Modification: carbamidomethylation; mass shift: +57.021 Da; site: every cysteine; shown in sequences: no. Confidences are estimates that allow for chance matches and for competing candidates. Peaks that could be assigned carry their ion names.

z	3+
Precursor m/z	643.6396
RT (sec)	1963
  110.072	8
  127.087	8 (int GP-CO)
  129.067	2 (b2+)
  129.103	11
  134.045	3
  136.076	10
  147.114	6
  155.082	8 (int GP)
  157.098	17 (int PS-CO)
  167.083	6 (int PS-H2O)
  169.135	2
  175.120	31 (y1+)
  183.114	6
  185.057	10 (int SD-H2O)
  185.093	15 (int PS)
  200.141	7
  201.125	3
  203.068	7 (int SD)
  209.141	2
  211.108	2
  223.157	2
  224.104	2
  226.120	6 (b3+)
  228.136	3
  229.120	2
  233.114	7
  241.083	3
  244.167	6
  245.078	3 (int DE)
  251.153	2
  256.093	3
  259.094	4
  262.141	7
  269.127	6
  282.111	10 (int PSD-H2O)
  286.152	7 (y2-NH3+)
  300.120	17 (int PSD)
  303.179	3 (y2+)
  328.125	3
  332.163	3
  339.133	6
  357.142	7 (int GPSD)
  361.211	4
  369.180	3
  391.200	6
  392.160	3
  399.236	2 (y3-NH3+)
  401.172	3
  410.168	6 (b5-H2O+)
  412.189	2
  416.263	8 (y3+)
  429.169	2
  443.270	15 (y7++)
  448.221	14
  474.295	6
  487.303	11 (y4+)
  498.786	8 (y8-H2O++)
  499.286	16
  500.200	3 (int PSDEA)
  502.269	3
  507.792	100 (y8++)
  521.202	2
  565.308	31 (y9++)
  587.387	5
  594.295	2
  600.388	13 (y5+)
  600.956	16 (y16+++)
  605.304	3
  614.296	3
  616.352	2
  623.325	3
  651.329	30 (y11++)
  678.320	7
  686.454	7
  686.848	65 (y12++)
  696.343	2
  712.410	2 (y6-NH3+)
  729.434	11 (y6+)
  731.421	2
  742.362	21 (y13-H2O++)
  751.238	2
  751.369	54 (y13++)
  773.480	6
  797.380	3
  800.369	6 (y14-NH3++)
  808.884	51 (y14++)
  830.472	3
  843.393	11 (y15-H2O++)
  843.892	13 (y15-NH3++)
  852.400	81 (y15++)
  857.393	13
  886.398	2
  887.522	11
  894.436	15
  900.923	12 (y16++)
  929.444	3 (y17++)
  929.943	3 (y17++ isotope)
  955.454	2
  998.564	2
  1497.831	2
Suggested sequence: AGPSDEAGDDERELALQR [99%]
Molecular formula: C77H125N25O33 | Theoretical neutral mass: 1927.8872 Da | Cleavages seen: 16 of 17 | Protein: Voltage-gated potassium channel KCNC4 (KCNC4, Q03721) | Location: 171-188 | Taxon: Homo sapiens | Order not fixed by the main ion series: G8-D9

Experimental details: Species: Homo sapiens. Precursors were fragmented using HCD.